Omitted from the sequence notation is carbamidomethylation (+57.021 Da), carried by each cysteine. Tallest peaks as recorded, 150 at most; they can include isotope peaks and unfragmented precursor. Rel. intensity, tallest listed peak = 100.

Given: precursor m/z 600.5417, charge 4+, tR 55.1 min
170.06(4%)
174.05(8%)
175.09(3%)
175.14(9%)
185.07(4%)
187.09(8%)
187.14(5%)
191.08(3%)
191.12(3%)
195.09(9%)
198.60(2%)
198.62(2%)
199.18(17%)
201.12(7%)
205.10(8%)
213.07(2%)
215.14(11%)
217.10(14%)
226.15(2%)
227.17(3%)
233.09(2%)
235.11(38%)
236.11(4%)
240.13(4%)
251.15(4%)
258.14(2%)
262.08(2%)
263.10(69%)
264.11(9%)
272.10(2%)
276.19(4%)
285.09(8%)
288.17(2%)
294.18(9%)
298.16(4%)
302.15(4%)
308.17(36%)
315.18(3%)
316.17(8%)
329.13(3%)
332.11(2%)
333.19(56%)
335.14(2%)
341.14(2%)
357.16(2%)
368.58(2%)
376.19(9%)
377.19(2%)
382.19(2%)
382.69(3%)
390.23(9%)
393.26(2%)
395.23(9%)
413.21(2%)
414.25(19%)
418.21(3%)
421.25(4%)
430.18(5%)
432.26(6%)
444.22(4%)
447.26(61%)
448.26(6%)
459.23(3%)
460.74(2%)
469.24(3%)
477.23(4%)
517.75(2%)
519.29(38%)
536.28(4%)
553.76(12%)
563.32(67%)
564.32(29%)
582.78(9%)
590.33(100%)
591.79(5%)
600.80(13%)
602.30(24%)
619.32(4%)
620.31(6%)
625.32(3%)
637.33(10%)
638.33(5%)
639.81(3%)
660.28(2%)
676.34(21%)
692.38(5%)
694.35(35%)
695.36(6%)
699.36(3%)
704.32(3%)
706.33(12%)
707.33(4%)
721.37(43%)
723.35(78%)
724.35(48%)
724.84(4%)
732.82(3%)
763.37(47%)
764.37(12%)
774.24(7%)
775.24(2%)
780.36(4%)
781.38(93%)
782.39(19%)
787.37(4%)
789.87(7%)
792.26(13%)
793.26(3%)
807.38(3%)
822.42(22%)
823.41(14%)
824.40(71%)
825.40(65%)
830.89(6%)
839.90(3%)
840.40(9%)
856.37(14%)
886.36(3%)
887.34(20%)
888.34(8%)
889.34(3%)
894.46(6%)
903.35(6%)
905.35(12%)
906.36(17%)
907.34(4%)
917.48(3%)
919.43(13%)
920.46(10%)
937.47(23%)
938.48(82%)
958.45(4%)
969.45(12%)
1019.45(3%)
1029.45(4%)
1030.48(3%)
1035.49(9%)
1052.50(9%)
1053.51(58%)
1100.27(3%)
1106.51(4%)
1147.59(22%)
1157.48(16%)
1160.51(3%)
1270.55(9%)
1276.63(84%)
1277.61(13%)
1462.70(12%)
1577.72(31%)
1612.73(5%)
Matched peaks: 308.17 -> b3; 315.18 -> y2-H2O; 316.17 -> y2-NH3; 333.19 -> y2; 393.26 -> a4; 414.25 -> y3-H2O; 421.25 -> b4; 432.26 -> y3; 444.22 -> int(ASVW); 519.29 -> y4; 536.28 -> b5; 590.33 -> y5; 692.38 -> b6; 721.37 -> y6; 723.35 -> b12-NH3++; 732.82 -> y12-H2O++; 780.36 -> b13-H2O++; 822.42 -> y7; 830.89 -> b14-H2O++; 839.90 -> b14++; 917.48 -> b8; 919.43 -> y8-H2O; 1106.51 -> y9-NH3; 1147.59 -> b10; 1276.63 -> b11; 1462.70 -> b12; 1577.72 -> b13
Candidate: IGHIDRPQTEEWDTMASVWK
Probability correct: 99%
Modifications: none | Theoretical neutral mass: 2398.1376 Da | Mass error: +0.0 ppm | Intensity explained: 29% | Cleavages seen: 14 of 19 | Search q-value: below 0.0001 | Protein match: Vps41 beta-propeller domain-containing protein (SMACR_07507, A0A8S8ZB61) | Taxon: Sordaria macrospora | Observed mass: 2398.138 Da | Stretches of unproven order: I1-H3, P7-Q8, T9-E10, W19-K20
Probably mixed in: FDLTCPATFK, charge 2, m/z 600.29; its peaks: 263.10 -> b2; 294.18 -> y2; 376.19 -> b3; 395.23 -> y3; 477.23 -> b4; 563.32 -> y5; 824.40 -> y7

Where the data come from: Organism(s): Sordaria macrospora. Digested with trypsin.